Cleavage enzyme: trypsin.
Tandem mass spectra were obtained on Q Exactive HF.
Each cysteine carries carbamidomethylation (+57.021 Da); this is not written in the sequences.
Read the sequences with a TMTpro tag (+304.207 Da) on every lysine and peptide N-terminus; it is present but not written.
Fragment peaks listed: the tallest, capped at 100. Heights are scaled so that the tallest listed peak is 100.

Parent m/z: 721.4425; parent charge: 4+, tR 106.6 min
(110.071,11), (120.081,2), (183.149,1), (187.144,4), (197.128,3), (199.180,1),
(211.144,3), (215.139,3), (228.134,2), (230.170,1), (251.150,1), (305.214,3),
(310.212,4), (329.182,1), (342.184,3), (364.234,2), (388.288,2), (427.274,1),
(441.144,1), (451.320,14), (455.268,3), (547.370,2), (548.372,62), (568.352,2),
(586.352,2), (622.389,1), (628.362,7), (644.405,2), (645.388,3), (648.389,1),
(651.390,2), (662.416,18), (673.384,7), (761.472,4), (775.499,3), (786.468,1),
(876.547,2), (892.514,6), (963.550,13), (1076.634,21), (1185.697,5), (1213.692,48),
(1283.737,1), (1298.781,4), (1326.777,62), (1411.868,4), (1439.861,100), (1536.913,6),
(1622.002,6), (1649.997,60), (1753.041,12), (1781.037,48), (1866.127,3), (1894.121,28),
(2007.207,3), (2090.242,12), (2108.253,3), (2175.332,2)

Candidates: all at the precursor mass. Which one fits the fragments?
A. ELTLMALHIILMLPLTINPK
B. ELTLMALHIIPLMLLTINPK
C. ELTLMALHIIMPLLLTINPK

Selected: B, ELTLMALHIIPLMLLTINPK. b and y ions matched to peaks: 16 for A, 19 for B and 17 for C.

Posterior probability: 98%
Labelled peaks: 451.320 y1 | 548.372 y2 | 662.416 y3 | 775.499 y4 | 876.547 y5 | 648.389 b3 | 761.472 b4 | 892.514 b5 | 963.550 b6 | 1076.634 b7 | 1213.692 b8 | 1326.777 b9 | 1439.861 b10 | 1536.913 b11 | 1649.997 b12 | 1781.037 b13 | 1894.121 b14 | 2007.207 b15 | 2108.253 b16 | 644.405 y3-H2O | 645.388 y3-NH3 | 2090.242 b16-H2O | 1185.697 a8 | 1298.781 a9 | 1411.868 a10 | 1622.002 a12 | 1753.041 a13 | 1866.127 a14 | 183.149 int(IP-CO) | 187.144 int(LT-CO) | 197.128 int(LT-H2O) | 211.144 int(IP) | 215.139 int(LT) | 228.134 int(IN) | 251.150 int(LH) | 329.182 int(TIN) | 342.184 int(PLM) | 364.234 int(LHI) | 455.268 int(IPLM) | 568.352 int(PLMLL) | 110.071 Imm-H | 305.214 cleaved tag